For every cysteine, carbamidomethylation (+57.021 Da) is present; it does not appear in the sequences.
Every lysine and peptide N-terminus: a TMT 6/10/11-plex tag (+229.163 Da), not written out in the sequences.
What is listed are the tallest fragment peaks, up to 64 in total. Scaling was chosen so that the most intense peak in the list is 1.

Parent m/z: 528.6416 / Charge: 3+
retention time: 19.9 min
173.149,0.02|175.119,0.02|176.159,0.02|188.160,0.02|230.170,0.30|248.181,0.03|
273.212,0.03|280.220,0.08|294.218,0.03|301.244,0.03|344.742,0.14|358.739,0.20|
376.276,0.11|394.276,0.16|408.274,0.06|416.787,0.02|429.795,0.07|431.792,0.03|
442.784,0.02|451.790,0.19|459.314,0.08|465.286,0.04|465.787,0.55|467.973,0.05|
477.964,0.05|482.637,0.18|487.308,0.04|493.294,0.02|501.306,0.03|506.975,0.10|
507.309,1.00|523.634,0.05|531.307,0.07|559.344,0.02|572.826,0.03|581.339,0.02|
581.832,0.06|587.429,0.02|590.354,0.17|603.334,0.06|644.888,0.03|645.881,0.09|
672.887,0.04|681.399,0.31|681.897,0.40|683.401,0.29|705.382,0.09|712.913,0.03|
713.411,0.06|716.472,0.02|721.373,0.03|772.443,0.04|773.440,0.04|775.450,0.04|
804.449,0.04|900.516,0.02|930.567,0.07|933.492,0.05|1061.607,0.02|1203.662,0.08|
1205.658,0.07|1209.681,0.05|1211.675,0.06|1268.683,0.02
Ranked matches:
* KEVDMM[Oxidation]K | tentative
* KEVDM[Oxidation]MK | doubtful
Source protein: N(G),N(G)-dimethylarginine dimethylaminohydrolase 1 (Ddah1, O08557) | Position in protein: 100-106 | Observed mass: 1582.903 Da
Peak assignments for the leading candidate: y1 +K (376.276), b1 +K (587.429), b1++ (294.218), b2 +E (716.472), b2++ (358.739), b3++ +V (408.274), b4 +D (930.567), b4++ (465.787), b5 +M (1061.607), b5++ (531.307), y2-CH4SO (459.314), y3-CH4SO (590.354), y4-CH4SO (705.382), y5-CH4SO (804.449), y6-CH4SO (933.492), p-CH4SO+++ (507.309), cleaved tag (230.170)

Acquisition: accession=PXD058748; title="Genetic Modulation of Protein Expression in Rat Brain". Biological source: Rattus norvegicus. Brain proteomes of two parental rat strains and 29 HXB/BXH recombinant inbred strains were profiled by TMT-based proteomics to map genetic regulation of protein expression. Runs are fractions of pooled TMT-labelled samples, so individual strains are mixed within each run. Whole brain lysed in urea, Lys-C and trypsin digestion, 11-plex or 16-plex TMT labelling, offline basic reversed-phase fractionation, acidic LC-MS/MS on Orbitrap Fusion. Conditions of this sample: material: whole brain. The proteins underwent trypsin digestion. Acquisition details: instrument Orbitrap Fusion, fragmentation HCD.